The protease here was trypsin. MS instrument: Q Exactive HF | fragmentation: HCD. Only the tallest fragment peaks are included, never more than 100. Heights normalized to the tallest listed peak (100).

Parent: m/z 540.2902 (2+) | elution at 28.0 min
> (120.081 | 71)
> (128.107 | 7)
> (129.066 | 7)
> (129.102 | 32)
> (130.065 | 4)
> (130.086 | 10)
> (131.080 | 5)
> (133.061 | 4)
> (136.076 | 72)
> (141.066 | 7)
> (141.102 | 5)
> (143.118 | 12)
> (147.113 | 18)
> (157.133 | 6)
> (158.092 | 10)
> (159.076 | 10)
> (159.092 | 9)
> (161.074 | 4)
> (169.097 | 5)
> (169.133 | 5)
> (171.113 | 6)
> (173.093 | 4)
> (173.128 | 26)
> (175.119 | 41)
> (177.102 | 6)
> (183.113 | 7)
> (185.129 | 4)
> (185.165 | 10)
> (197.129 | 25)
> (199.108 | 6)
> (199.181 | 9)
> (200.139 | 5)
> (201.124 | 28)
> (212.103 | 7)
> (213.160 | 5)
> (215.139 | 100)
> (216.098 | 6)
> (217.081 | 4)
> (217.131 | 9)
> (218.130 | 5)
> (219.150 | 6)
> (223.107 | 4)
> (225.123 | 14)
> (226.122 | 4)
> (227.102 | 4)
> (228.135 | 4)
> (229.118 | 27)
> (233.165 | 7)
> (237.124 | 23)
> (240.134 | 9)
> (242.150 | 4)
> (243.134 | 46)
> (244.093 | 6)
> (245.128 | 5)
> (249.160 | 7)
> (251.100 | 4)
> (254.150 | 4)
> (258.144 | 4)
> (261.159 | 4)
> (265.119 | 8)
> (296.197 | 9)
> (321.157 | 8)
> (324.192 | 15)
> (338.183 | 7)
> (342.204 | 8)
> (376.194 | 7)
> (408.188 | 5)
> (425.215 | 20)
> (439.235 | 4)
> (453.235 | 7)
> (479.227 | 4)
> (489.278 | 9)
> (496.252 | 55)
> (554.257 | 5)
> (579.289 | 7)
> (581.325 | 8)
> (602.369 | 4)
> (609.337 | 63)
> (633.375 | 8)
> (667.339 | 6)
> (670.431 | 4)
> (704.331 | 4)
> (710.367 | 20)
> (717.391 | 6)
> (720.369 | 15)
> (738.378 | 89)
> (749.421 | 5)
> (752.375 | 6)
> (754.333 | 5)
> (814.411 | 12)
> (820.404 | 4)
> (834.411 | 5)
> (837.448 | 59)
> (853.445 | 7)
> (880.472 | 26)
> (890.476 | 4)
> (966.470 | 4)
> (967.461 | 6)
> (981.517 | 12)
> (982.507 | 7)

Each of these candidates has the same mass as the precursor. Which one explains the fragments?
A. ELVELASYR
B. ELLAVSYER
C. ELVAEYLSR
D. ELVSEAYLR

ELVELASYR, option A. Matches (b and y ions) = 9 for A, 4 for B, 6 for C and 5 for D.

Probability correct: 99%
Matched peaks: internal AS-CO = 131.080 | imm Y = 136.076 | internal AS-H2O = 141.066 | internal LA-CO = 157.133 | y1-NH3 = 158.092 | internal AS = 159.076 | y1 = 175.119 | internal LA = 185.129 | internal LV-CO = 185.165 | internal VE-CO = 201.124 | internal LV = 213.160 | a2 = 215.139 | b2-H2O = 225.123 | internal VE = 229.118 | b2 = 243.134 | y2-NH3 = 321.157 | b3-H2O = 324.192 | y2 = 338.183 | b3 = 342.204 | y3-NH3 = 408.188 | y3 = 425.215 | b4-H2O = 453.235 | y4-NH3 = 479.227 | y4 = 496.252 | y5 = 609.337 | y6-H2O = 720.369 | y6 = 738.378 | y7 = 837.448